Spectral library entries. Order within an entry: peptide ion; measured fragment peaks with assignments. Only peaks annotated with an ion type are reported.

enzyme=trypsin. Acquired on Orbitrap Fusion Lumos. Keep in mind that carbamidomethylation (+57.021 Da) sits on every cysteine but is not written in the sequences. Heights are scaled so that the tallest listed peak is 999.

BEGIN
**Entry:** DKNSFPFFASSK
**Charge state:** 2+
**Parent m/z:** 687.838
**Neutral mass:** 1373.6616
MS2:
mz 120.0807 abund 95 Imm-F
mz 129.1021 abund 497 y1-H2O
mz 130.0859 abund 40 y1-NH3
mz 147.1125 abund 80 y1
mz 202.0816 abund 88 internal-NS
mz 216.1348 abund 30 a2
mz 226.1182 abund 327 b2-H2O
mz 227.1016 abund 27 b2-NH3
mz 234.1445 abund 112 y2
mz 243.1447 abund 37 internal-KN
mz 244.1283 abund 177 b2
mz 321.1771 abund 179 y3
mz 340.1629 abund 60 b3-H2O
mz 341.1440 abund 78 b3-NH3
mz 349.1492 abund 56 internal-NSF
mz 358.1711 abund 160 b3
mz 374.2022 abund 44 y4-H2O
mz 445.2029 abund 31 b4
mz 463.2326 abund 115 internal-PFFA
mz 539.2814 abund 193 y5
mz 550.2654 abund 64 internal-PFFAS
mz 564.2791 abund 63 a5
mz 592.2695 abund 77 b5
mz 765.3879 abund 75 y7-H2O
mz 783.4020 abund 999 y7
mz 930.4714 abund 222 y8
mz 1017.5027 abund 337 y9
mz 1113.5288 abund 79 y10-H2O
mz 1131.5465 abund 332 y10
END
Estimated confidence: near certain

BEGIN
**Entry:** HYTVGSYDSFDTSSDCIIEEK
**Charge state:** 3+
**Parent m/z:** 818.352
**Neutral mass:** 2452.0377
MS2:
mz 110.0710 abund 221 Imm-H
mz 120.0806 abund 999 Imm-F
mz 129.1019 abund 121 y1-H2O
mz 130.0858 abund 102 y1-NH3
mz 133.0428 abund 73 Imm-C(cam)
mz 136.0754 abund 456 Imm-Y
mz 147.1126 abund 206 y1
mz 171.0759 abund 79 internal-TS-H2O
mz 175.0714 abund 62 internal-SS
mz 189.0866 abund 91 internal-TS
mz 203.0660 abund 72 internal-DS
mz 207.1123 abund 186 internal-SF-CO
mz 217.0816 abund 75 internal-DT
mz 235.1084 abund 107 internal-SF
mz 243.1319 abund 67 internal-IE
mz 258.1444 abund 251 y2-H2O
mz 263.1019 abund 118 internal-FD
mz 273.1344 abund 233 a2
mz 276.0642 abund 87 internal-DC
mz 276.1546 abund 298 y2
mz 279.0986 abund 138 internal-YD
mz 301.1291 abund 620 b2
mz 348.1181 abund 65 internal-SYD-H2O
mz 350.1347 abund 107 internal-DSF
mz 363.0963 abund 120 internal-SDC
mz 366.1266 abund 68 internal-SYD
mz 384.1659 abund 62 b3-H2O
mz 387.1866 abund 553 y3-H2O
mz 389.1476 abund 79 internal-DCI
mz 402.1783 abund 181 b3
mz 405.1982 abund 329 y3
mz 476.1813 abund 73 internal-SDCI
mz 483.2341 abund 196 b4-H2O
mz 501.2438 abund 191 b4
mz 518.2808 abund 518 y4
mz 558.2626 abund 208 b5
mz 627.2840 abund 353 b6-H2O
mz 631.3685 abund 67 y5
mz 645.2971 abund 475 b6
mz 790.3486 abund 101 b7-H2O
mz 791.3898 abund 218 y6
mz 808.3613 abund 196 b7
mz 905.3823 abund 61 b8-H2O
mz 906.4173 abund 288 y7
mz 923.3899 abund 596 b8
mz 992.4111 abund 348 b9-H2O
mz 1010.4230 abund 430 b9
mz 1080.4843 abund 278 y9
mz 1139.4745 abund 70 b10-H2O
mz 1181.5366 abund 241 y10
mz 1272.5247 abund 119 b11
mz 1278.5515 abund 63 y11-H2O
mz 1296.5596 abund 260 y11
END
Estimated confidence: near certain